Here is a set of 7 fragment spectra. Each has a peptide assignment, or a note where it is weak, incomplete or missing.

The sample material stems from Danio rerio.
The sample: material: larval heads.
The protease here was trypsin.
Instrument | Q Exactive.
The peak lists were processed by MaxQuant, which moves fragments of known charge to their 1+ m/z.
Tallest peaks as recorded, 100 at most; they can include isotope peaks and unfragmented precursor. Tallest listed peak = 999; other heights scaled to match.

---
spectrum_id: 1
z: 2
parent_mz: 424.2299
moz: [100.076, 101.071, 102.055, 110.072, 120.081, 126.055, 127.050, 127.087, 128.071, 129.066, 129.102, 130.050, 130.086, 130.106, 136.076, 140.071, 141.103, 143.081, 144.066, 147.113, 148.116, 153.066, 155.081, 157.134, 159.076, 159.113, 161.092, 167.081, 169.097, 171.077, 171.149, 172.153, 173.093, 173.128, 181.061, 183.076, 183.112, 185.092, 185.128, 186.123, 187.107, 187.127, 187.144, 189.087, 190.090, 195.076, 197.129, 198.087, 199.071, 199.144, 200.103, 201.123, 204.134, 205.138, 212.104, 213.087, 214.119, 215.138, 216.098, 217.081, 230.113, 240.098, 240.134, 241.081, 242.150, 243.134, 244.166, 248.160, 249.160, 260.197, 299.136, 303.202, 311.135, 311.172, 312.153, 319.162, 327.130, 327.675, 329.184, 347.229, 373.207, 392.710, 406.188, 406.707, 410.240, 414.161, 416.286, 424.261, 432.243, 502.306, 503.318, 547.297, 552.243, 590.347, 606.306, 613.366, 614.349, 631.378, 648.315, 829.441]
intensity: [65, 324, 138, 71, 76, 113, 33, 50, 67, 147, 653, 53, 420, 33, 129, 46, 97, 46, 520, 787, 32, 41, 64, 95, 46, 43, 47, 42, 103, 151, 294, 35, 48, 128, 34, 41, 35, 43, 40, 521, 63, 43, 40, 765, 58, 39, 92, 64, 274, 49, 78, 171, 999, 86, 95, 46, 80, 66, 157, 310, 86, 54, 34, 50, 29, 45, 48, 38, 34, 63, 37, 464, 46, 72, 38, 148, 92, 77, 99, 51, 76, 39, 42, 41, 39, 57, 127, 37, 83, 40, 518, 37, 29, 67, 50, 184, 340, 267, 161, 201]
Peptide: DTQSIVGK
Estimated confidence: 95%
Fragment assignments: 204.134 = y2+, 147.113 = y1+, 189.087 = a2+, 129.102 = y1-H2O+, 186.123 = y2-H2O+, 503.318 = y5+, 303.202 = y3+, 130.086 = y1-NH3+, 614.349 = y6-NH3+, 101.071 = imm. Q, 217.081 = b2+, 199.071 = b2-H2O+, 631.378 = y6+, 613.366 = y6-H2O+, 201.123 = int SI, 216.098 = int QS, 173.128 = int SI-CO, 416.286 = y4+, 329.184 = int QSI, 212.104 = int TQ-H2O, 327.130 = b3-H2O+, 230.113 = int TQ, 205.138 = y2+ M+1, 311.172 = int QSI-H2O, 198.087 = int QS-H2O, 187.107 = y2-NH3+, 190.090 = a2+ M+1, 414.161 = b4-H2O+, 187.127 = y2-H2O+ M+1, 183.112 = int SI-H2O, 130.106 = y1-H2O+ M+1, 148.116 = y1+ M+1

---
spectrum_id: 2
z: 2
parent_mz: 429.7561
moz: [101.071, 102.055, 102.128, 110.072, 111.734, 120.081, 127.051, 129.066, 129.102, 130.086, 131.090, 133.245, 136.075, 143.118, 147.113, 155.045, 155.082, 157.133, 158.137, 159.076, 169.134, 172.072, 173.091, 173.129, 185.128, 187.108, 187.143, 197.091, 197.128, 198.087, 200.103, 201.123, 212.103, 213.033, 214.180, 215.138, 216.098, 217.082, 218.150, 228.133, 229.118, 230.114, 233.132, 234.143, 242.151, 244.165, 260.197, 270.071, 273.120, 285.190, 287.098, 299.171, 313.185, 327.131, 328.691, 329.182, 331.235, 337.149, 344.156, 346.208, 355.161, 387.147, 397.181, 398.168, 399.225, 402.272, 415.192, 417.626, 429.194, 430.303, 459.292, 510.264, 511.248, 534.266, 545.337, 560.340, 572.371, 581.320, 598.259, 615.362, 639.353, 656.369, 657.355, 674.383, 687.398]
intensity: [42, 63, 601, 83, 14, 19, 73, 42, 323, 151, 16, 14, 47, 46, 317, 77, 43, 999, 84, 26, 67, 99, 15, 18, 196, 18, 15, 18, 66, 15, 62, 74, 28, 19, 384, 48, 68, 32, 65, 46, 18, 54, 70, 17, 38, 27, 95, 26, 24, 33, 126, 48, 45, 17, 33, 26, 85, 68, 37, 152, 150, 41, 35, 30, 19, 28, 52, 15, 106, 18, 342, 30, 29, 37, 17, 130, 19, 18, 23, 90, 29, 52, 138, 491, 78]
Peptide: ALNTGAALK
Estimated confidence: 98%
Fragment assignments: 157.133 = a2+, 674.383 = y7+, 459.292 = y5+, 129.102 = y1-H2O+, 147.113 = y1+, 185.128 = b2+, 130.086 = y1-NH3+, 657.355 = y7-NH3+, 560.340 = y6+, 260.197 = y2+, 331.235 = y3+, 158.137 = a2+ M+1, 216.098 = int NT, 200.103 = int GAA, 230.114 = int TGA, 656.369 = y7-H2O+, 299.171 = b3+, 228.133 = int LN, 313.185 = int GAAL, 129.066 = int GA, 101.071 = int GA-CO, 344.156 = int NTGA, 328.691 = y7-H2O++, 510.264 = b6-H2O+, 511.248 = b6-NH3+, 402.272 = y4+, 212.103 = int TGA-H2O, 329.182 = y7-NH3++, 159.076 = int TG, 273.120 = int NTG, 131.090 = y1-NH3+ M+1, 198.087 = int NT-H2O

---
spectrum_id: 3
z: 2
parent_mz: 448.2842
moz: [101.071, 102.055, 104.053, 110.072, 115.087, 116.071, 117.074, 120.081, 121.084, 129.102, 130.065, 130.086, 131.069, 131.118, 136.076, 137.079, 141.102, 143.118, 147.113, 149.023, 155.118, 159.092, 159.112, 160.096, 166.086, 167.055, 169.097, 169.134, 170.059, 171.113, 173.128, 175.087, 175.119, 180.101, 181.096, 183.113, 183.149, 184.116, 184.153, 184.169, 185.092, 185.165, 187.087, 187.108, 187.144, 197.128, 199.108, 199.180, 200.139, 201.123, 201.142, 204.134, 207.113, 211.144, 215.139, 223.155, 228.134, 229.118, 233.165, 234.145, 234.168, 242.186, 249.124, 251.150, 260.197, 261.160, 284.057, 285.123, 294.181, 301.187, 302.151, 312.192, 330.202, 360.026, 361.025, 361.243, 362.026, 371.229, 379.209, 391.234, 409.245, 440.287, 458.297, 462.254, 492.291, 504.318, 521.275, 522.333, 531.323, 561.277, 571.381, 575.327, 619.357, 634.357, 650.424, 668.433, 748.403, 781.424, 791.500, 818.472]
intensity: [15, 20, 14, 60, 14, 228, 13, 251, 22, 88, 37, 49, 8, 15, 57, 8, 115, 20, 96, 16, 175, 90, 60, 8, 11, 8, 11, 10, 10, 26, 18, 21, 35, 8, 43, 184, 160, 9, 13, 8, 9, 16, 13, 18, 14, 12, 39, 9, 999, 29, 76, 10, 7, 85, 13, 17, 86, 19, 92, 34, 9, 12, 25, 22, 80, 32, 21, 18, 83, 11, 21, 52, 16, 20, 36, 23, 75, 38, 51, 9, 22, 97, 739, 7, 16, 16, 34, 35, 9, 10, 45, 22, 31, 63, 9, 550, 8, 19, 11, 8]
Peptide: NIPIPTLK
Estimated confidence: 95%
Fragment assignments: 200.139 = a2+, 458.297 = y4+, 668.433 = y6+, 183.149 = int IP-CO, 440.287 = y4-H2O+, 147.113 = y1+, 129.102 = y1-H2O+, 228.134 = b2+, 211.144 = int IP, 294.181 = int IPT-H2O, 260.197 = y2+, 201.142 = a2+ M+1, 312.192 = int IPT, 130.086 = y1-NH3+, 571.381 = y5+, 181.096 = int PT-H2O, 199.108 = int PT, 171.113 = int PT-CO, 361.243 = y3+, 409.245 = int PIPT, 187.144 = int TL-CO, 184.153 = int IP-CO M+1, 215.139 = int TL, 242.186 = y2-H2O+, 197.128 = int TL-H2O, 650.424 = y6-H2O+

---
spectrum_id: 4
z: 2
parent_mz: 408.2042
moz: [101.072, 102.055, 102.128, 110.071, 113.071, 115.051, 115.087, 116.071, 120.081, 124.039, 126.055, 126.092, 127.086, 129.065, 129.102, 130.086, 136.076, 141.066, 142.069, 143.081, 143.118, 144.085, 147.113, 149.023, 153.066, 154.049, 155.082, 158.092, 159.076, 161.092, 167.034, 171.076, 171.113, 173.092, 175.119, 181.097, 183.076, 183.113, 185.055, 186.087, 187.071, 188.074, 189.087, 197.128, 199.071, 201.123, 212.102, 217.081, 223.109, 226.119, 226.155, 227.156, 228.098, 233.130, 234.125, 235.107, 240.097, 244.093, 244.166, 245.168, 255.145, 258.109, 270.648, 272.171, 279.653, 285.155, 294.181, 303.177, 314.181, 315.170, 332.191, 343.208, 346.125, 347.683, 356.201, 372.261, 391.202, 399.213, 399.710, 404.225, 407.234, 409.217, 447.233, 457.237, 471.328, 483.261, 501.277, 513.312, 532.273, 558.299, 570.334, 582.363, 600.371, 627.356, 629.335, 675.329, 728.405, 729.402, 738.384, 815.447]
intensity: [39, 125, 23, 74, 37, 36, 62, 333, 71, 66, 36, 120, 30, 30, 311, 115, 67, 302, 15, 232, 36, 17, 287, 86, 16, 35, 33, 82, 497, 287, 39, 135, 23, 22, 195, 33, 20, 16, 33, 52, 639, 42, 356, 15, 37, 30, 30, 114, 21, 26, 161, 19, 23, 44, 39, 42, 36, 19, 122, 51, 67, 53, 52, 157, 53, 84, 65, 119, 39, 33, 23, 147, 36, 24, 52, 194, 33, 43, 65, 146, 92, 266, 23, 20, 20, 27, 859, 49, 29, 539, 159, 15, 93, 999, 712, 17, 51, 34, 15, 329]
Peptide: GEAGPTGAR
Estimated confidence: 90%
Fragment assignments: 501.277 = y5+, 629.335 = y7+, 187.071 = b2+, 558.299 = y6+, 159.076 = a2+, 175.119 = y1+, 404.225 = y4+, 102.055 = imm. E, 303.177 = y3+, 158.092 = y1-NH3+, 258.109 = b3+, 279.653 = y6++, 270.648 = y6-H2O++, 188.074 = b2+ M+1, 240.097 = b3-H2O+, 315.170 = y7++, 226.119 = int AGP

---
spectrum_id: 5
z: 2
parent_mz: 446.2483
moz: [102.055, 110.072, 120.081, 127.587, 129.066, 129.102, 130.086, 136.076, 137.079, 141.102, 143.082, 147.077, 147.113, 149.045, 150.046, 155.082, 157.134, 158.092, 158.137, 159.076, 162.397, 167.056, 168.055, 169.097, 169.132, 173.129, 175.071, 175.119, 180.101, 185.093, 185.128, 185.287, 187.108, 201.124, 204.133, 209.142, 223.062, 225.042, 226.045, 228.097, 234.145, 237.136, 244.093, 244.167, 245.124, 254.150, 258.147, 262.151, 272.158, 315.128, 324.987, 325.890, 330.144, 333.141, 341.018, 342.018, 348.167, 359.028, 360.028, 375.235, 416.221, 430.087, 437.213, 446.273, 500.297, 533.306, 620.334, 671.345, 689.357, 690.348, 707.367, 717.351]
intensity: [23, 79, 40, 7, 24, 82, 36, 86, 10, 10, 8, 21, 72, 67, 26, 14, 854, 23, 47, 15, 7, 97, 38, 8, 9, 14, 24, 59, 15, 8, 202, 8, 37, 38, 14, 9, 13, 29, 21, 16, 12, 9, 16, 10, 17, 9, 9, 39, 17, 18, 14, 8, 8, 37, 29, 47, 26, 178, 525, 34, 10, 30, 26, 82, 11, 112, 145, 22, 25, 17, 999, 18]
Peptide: AISSSAISR
Estimated confidence: 85%
Fragment assignments: 707.367 = y7+, 157.134 = a2+, 185.128 = b2+, 620.334 = y6+, 533.306 = y5+, 175.119 = y1+, 158.137 = a2+ M+1, 262.151 = y2+, 201.124 = int IS, 333.141 = int SSSA, 375.235 = y3+, 689.357 = y7-H2O+, 175.071 = int SS, 158.092 = y1-NH3+, 147.077 = int SS-CO, 245.124 = y2-NH3+, 272.158 = b3+, 159.076 = int SA, 173.129 = int IS-CO, 244.167 = a3+, 254.150 = b3-H2O+, 258.147 = y5-H2O++

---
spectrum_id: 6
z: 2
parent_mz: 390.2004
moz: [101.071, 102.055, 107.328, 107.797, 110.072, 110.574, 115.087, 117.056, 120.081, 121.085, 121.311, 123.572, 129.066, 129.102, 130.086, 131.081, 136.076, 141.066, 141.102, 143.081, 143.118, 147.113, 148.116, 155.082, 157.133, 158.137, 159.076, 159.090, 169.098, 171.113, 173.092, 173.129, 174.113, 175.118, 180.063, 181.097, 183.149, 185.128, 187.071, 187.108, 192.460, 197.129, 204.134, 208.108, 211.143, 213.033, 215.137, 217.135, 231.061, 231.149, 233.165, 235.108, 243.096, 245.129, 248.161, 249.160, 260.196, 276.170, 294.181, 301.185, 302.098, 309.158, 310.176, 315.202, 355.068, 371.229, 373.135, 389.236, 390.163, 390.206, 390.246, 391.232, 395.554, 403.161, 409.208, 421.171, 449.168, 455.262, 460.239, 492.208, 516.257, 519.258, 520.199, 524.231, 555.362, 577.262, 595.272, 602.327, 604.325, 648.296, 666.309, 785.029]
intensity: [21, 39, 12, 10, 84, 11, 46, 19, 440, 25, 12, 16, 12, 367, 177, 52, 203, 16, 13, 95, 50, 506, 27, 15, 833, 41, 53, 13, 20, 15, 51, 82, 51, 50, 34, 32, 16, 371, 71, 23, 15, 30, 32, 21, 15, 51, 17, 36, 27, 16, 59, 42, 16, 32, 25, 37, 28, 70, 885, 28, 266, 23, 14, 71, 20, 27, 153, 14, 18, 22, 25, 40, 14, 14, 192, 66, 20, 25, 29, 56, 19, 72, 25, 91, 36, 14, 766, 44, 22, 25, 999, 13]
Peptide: LAADDFK
Estimated confidence: 95%
Fragment assignments: 666.309 = y6+, 294.181 = y2+, 157.133 = a2+, 595.272 = y5+, 147.113 = y1+, 120.081 = imm. F, 185.128 = b2+, 129.102 = y1-H2O+, 302.098 = int ADD, 409.208 = y3+, 130.086 = y1-NH3+, 373.135 = int AADD, 143.081 = int AA, 524.231 = y4+, 187.071 = int AD, 276.170 = y2-H2O+, 159.076 = int AD-CO, 115.087 = int AA-CO, 158.137 = a2+ M+1, 231.061 = int DD, 148.116 = y1+ M+1, 121.085 = imm. F M+1, 648.296 = y6-H2O+, 449.168 = int ADDF, 577.262 = y5-H2O+

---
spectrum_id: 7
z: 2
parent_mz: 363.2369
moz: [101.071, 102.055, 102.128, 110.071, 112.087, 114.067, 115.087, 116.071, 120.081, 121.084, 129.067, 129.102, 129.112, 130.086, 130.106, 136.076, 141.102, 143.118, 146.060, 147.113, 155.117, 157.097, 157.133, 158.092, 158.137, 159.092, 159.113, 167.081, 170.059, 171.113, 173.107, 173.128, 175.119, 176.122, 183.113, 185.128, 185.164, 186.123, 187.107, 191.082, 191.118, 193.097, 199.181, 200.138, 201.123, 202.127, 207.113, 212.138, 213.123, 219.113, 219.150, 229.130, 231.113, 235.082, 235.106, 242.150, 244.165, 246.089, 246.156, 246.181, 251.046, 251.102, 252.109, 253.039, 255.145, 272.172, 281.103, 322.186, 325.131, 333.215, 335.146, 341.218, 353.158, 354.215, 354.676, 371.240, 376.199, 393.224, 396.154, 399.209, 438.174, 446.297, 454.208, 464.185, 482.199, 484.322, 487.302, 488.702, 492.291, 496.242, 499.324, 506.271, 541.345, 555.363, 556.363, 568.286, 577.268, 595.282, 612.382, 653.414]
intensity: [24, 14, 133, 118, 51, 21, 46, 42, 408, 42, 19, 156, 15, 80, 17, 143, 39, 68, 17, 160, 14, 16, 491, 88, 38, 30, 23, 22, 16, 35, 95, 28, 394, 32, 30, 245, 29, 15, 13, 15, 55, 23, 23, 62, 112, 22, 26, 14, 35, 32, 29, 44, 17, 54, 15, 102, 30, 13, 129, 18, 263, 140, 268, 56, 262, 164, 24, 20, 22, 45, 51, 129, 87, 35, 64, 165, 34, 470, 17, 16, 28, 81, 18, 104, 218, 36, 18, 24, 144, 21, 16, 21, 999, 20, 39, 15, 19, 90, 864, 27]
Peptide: IAGIVPR
Estimated confidence: 45%
Other contenders: IAGLVPR (prob. 45%)
Fragment assignments (top candidate): 541.345 = y5+, 612.382 = y6+, 157.133 = a2+, 175.119 = y1+, 255.145 = y2-NH3+, 185.128 = b2+, 371.240 = y3+, 272.172 = y2+, 341.218 = int AGIV, 242.150 = b3+, 158.092 = y1-NH3+, 143.118 = int GI-CO, 112.087 = imm. R-NH3, 158.137 = a2+ M+1, 484.322 = y4+, 171.113 = int GI, 354.215 = y3-NH3+, 176.122 = y1+ M+1, 101.071 = int AG-CO, 129.067 = int AG, 129.112 = imm. R